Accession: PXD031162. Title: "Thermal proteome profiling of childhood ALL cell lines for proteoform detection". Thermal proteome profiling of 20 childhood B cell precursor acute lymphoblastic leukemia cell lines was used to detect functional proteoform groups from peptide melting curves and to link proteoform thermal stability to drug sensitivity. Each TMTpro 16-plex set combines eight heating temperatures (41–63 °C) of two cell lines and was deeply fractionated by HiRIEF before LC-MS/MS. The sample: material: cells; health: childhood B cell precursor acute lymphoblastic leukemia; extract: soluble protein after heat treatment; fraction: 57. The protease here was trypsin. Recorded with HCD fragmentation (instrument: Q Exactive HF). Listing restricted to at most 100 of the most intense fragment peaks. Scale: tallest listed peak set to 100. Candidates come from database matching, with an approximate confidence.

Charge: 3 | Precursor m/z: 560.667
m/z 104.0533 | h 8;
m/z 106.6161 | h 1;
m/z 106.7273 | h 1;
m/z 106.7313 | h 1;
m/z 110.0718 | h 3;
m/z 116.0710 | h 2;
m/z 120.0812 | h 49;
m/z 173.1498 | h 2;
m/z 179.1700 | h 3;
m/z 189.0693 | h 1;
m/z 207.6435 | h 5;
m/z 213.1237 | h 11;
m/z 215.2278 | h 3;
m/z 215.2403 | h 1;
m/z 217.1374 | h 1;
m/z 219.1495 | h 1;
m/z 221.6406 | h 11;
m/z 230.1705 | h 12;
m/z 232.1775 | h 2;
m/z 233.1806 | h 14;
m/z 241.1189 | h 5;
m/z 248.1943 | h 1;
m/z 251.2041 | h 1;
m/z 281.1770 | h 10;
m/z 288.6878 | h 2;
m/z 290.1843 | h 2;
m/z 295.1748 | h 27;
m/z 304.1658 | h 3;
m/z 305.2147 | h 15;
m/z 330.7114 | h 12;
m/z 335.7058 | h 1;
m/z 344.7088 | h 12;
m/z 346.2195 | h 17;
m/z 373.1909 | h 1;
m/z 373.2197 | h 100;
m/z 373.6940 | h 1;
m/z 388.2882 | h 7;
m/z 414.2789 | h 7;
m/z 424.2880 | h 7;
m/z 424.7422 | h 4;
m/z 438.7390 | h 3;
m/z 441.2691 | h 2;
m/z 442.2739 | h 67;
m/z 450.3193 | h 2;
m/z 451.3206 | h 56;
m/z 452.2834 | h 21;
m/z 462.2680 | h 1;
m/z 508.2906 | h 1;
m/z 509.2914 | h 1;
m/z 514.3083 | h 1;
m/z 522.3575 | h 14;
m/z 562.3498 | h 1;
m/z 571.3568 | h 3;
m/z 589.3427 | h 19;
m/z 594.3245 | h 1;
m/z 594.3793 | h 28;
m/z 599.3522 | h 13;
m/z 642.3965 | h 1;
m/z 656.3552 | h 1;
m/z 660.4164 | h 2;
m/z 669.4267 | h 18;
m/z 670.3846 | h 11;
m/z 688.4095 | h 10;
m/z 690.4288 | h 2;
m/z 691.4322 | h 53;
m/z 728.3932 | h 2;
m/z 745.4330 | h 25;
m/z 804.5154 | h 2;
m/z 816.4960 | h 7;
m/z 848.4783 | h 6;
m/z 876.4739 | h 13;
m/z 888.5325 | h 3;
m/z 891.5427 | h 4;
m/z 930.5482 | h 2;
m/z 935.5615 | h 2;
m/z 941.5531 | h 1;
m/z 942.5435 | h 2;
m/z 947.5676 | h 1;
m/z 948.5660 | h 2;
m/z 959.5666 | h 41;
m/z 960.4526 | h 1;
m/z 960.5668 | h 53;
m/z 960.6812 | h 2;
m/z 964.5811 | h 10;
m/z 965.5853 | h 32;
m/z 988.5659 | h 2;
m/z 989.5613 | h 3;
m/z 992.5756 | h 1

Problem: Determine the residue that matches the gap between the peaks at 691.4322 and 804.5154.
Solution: With a residue mass of 113.0841, leucine or isoleucine (L/I) matches the gap of 113.0832.

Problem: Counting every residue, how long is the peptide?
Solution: Number of residues: 9.

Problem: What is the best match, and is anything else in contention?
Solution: (tmtpro)-HFVGMLPE(me)K(tmtpro)
Match probability: 90%

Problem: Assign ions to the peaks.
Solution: imm(M) = 104.0533; imm(H) = 110.0718; imm(F) = 120.0812; int GM = 189.0693; int PE(me)-CO = 213.1237; b1(2+) = 221.6406; int PE(me) = 241.1189; y2-H2O(2+) = 288.6878; b2(2+) = 295.1748; int FVG = 304.1658; intact tag = 305.2147; b3-H2O(2+) = 335.7058; b3(2+) = 344.7088; y3(2+) = 346.2195; b4(2+) = 373.2197; a1 = 414.2789; b5(2+) = 438.7390; b1 = 442.2739; y1 = 451.3206; b2 = 589.3427; y2 = 594.3793; a3 = 660.4164; b3 = 688.4095; y3 = 691.4322; b4 = 745.4330; y4 = 804.5154; a5 = 848.4783; b5 = 876.4739; y5 = 935.5615; b6 = 989.5613; y6 = 992.5756

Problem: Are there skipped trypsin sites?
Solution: The peptide contains none.